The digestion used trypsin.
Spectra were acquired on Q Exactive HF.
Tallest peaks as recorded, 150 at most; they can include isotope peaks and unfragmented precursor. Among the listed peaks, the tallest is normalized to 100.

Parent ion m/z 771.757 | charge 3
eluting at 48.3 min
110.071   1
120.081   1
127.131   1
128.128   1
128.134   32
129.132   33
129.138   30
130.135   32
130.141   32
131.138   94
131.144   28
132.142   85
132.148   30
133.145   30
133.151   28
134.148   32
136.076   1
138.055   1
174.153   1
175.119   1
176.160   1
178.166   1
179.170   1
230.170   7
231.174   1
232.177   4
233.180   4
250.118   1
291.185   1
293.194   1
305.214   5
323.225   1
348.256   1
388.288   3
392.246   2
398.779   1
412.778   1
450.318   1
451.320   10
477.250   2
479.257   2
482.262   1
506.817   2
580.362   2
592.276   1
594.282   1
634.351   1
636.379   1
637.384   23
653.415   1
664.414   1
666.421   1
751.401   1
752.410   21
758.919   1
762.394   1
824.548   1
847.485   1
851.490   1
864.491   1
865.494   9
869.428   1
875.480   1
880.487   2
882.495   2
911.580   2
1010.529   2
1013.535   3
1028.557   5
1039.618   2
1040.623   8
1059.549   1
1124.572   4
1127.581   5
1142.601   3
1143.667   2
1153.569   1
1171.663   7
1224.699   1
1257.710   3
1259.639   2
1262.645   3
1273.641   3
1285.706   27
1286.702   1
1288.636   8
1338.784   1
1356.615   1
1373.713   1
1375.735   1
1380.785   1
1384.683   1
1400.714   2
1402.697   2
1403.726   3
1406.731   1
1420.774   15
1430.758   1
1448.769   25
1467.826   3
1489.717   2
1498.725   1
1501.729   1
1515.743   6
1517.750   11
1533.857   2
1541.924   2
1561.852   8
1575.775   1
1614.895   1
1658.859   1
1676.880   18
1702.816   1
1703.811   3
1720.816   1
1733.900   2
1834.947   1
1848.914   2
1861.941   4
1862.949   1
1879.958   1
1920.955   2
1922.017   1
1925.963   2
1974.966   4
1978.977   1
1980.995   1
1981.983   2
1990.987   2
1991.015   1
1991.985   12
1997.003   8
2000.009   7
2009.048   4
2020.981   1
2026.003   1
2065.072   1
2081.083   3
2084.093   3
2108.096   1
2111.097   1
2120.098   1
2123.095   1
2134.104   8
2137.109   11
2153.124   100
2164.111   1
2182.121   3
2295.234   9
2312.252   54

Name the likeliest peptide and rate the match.
(+304.21)-SK(+304.21)SEMNYIDGEK(+304.21)
Estimated probability: 99%

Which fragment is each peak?
reporter ion = 127.131; reporter ion = 128.128; reporter ion = 128.134; reporter ion = 129.132; reporter ion = 129.138; reporter ion = 130.135; reporter ion = 130.141; reporter ion = 131.138; reporter ion = 131.144; reporter ion = 132.142; reporter ion = 132.148; reporter ion = 133.145; reporter ion = 133.151; reporter ion = 134.148; imm Y = 136.076; tag ion = 305.214; b1 = 392.246; b2(2+) = 412.778; y1 = 451.320; y2 = 580.362; b6-H2O(2+) = 634.351; y3 = 637.384; y4 = 752.410; b2 = 824.548; y5-H2O = 847.485; y5 = 865.494; b3 = 911.580; y6 = 1028.557; b4 = 1040.623; y7 = 1142.601; a5 = 1143.667; b5 = 1171.663; a6 = 1257.710; y8 = 1273.641; b6 = 1285.706; b6 13C = 1286.702; y9-H2O = 1384.683; a7 = 1420.774; b7-H2O = 1430.758; b7 = 1448.769; y10 = 1489.717; a8 = 1533.857; b8 = 1561.852; b9-H2O = 1658.859; b9 = 1676.880; b10 = 1733.900; y11 = 1922.017

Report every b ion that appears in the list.
b1, b2, b3, b4, b5, b6, b7, b8, b9 and b10.

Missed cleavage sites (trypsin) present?
Missed after K2; count 1.

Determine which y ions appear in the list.
y1, y2, y3, y4, y5, y6, y7, y8, y10 and y11.